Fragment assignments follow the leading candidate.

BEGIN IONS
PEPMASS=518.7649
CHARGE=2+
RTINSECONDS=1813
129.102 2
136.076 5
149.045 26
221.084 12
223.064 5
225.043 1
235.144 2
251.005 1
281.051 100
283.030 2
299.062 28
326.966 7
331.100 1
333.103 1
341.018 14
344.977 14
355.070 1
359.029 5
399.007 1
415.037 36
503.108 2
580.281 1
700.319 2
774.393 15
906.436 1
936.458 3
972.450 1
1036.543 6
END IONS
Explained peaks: b(7) = 774.393 | a(2) = 235.144 | imm(Y) = 136.076
Suggested sequence: VYPNGSRFP
Certainty: 60%
Precursor neutral mass: 1035.515 Da

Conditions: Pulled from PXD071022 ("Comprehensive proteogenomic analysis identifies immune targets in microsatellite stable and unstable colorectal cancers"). Sample from Homo sapiens. Recorded for this sample: material: primary tumor tissue (sigmoid colon); clinical group: colon adenocarcinoma; extract: HLA class I peptides (W6/32 immunoprecipitation). Digestion: none; peptides measured without protease treatment. The instrument was Orbitrap Ascend.